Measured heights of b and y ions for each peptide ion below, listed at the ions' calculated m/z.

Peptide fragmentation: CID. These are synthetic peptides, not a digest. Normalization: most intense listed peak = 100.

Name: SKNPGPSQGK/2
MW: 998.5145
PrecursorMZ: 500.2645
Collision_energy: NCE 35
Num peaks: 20
147.11 1 y1
204.13 1 y2
216.13 37 b2
242.63 4 b5++
291.16 1 b6++
330.18 32 b3
332.19 3 y3
334.67 1 b7++
335.68 3 y7++
419.22 4 y4
484.25 10 b5
516.28 8 y5
573.30 8 y6
581.30 2 b6
668.34 7 b7
670.35 100 y7
784.39 55 y8
796.39 2 b8
853.42 6 b9
912.49 1 y9

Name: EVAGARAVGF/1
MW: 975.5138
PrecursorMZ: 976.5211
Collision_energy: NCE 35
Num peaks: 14
300.16 1 b3
322.18 2 y3
357.18 1 b4
393.21 4 y4
428.21 3 b5
549.31 11 y5
584.32 34 b6
620.35 23 y6
655.35 12 b7
677.37 8 y7
748.41 10 y8
754.42 10 b8
811.44 39 b9
847.48 100 y9

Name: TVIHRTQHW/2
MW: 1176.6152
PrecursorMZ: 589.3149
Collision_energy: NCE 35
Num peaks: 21
201.12 8 b2
205.10 2 y1
226.14 1 b4++
304.19 1 b5++
314.21 2 b3
342.16 18 y2
418.74 4 b7++
432.71 27 y6++
451.27 13 b4
470.21 2 y3
487.27 100 b8++
489.26 94 y7++
538.79 4 y8++
571.26 29 y4
607.37 7 b5
708.42 6 b6
727.36 19 y5
836.47 33 b7
864.42 26 y6
973.53 7 b8
977.51 12 y7

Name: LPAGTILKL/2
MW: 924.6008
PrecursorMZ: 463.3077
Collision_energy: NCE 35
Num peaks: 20
132.10 1 y1
211.14 6 b2
243.69 1 y4++
260.20 5 y2
282.18 2 b3
294.21 1 y5++
339.20 1 b4
358.24 1 y7++
373.28 2 y3
397.76 7 b8++
406.77 100 y8++
440.25 3 b5
486.36 1 y4
553.33 5 b6
587.41 2 y5
644.43 7 y6
666.42 10 b7
715.47 20 y7
794.51 6 b8
812.52 10 y8

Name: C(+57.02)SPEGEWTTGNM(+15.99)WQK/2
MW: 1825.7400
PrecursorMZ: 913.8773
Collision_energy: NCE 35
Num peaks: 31
275.17 1 y2
345.12 1 b3
461.25 5 y3
474.17 4 b4
531.19 1 b5
584.27 1 y9++
608.29 5 y4
648.79 1 y10++
660.23 11 b6
677.30 1 y11++
722.33 6 y5
741.82 1 y12++
779.35 25 y6
790.35 100 y13++
833.86 6 y14++
846.31 13 b7
880.40 28 y7
947.36 7 b8
981.45 35 y8
1048.40 7 b9
1105.43 3 b10
1167.53 33 y9
1219.47 3 b11
1296.57 4 y10
1353.59 17 y11
1366.50 4 b12
1482.63 2 y12
1552.58 2 b13
1579.68 8 y13
1666.72 1 y14
1680.64 4 b14

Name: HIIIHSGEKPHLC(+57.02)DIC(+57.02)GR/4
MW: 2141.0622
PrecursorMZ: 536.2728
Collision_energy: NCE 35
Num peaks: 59
175.12 4 y1
232.14 2 y2
234.47 2 b6+++
239.16 1 b4++
251.15 26 b2
253.13 1 y4++
253.48 1 b7+++
296.50 1 b8+++
307.69 33 b5++
339.19 3 b9+++
344.16 3 y8+++
351.21 12 b6++
364.23 19 b3
371.55 2 b10+++
376.51 2 y9+++
379.72 5 b7++
390.66 6 y6++
392.17 12 y3
417.23 7 b11+++
419.21 4 y10+++
444.24 8 b8++
447.20 38 y7++
454.93 20 b12+++
462.22 3 y11+++
477.32 35 b4
481.23 5 y12+++
505.26 28 y4
510.24 54 y13+++
515.73 13 y8++
555.92 28 y14+++
564.26 14 y9++
584.31 4 b15+++
593.62 6 y15+++
614.38 12 b5
620.28 23 y5
625.34 100 b11++
628.31 19 y10++
631.31 58 y16+++
637.65 20 b16+++
669.01 46 y17+++
681.89 6 b12++
692.83 4 y11++
701.41 3 b6
721.34 33 y12++
758.43 2 b7
761.90 3 b13++
764.85 98 y13++
780.31 26 y6
819.41 2 b14++
833.38 7 y14++
887.47 2 b8
889.92 2 y15++
893.40 11 y7
946.47 1 y16++
955.97 1 b16++
1015.57 1 b9
1030.46 1 y8
1112.62 1 b10
1127.51 6 y9

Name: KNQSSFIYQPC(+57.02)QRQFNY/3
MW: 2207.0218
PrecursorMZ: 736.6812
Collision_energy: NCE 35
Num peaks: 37
243.15 1 b2
296.12 13 y2
364.18 1 y5++
371.20 7 b3
403.21 3 b7++
428.21 1 y6++
443.19 14 y3
458.24 4 b4
484.75 11 b8++
508.22 2 y7++
545.27 7 b5
548.77 47 b9++
556.75 70 y8++
571.25 6 y4
597.30 14 b10++
620.78 30 y9++
677.32 33 b11++
692.34 34 b6
702.31 30 y10++
727.35 10 y5
741.35 1 b12++
805.42 43 b7
832.39 4 y12++
855.41 8 y6
875.90 7 y13++
883.43 39 b14++
919.42 4 y14++
956.96 73 b15++
968.48 29 b8
983.45 14 y15++
1013.98 57 b16++
1015.44 100 y7
1040.47 8 y16++
1096.54 46 b9
1112.49 58 y8
1240.55 6 y9
1353.63 1 b11

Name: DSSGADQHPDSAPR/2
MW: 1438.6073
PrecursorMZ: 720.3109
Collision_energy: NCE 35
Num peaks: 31
272.17 8 y2
290.10 1 b3
343.21 2 y3
347.12 1 b4
390.19 1 y7++
418.16 4 b5
430.24 38 y4
454.22 2 y8++
505.69 1 b10++
511.74 3 y9++
533.18 6 b6
545.27 3 y5
547.25 4 y10++
549.21 1 b11++
575.77 8 y11++
619.28 21 y12++
633.26 3 b13++
642.32 100 y6
661.24 3 b7
662.80 57 y13++
779.38 30 y7
798.30 41 b8
895.35 4 b9
907.44 21 y8
1010.38 29 b10
1022.47 11 y9
1093.50 1 y10
1097.41 2 b11
1150.52 4 y11
1168.45 5 b12
1265.50 1 b13

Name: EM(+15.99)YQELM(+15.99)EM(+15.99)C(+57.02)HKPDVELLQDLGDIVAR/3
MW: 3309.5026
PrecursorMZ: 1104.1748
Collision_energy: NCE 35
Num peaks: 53
345.22 5 y3
372.22 2 y7++
440.15 3 b3
458.31 46 y4
550.31 6 y10++
568.21 1 b4
573.34 12 y5
630.36 38 y6
671.37 3 y12++
697.25 3 b5
720.91 2 y13++
743.44 100 y7
765.77 2 b11++
778.42 1 y14++
810.33 5 b6
826.95 8 y15++
829.82 8 b12++
858.47 49 y8
878.35 4 b13++
890.99 46 y16++
935.86 21 b14++
957.37 7 b7
959.52 7 y17++
985.39 11 b15++
986.53 56 y9
1086.41 46 b8
1099.61 3 y10
1106.46 2 b17++
1113.06 12 y19++
1163.00 10 b18++
1212.69 40 y11
1227.03 10 b19++
1233.45 4 b9
1341.08 22 b21++
1341.74 40 y12
1369.59 5 b22++
1372.16 8 y23++
1427.11 14 b23++
1436.19 7 y24++
1440.81 49 y13
1483.65 1 b24++
1517.72 11 y25++
1530.54 9 b11
1533.18 9 b25++
1555.83 6 y14
1591.24 1 y26++
1652.89 57 y15
1658.63 4 b12
1755.68 1 b13
1780.98 2 y16
1870.71 1 b14
1918.04 1 y17
1969.78 1 b15

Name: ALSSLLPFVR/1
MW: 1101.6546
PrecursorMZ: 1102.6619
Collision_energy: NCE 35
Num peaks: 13
359.19 7 b4
421.26 2 y3
472.28 24 b5
518.31 100 y4
585.36 11 b6
631.39 26 y5
682.41 2 b7
744.48 24 y6
829.48 9 b8
831.51 30 y7
918.54 14 y8
928.55 12 b9
1031.62 4 y9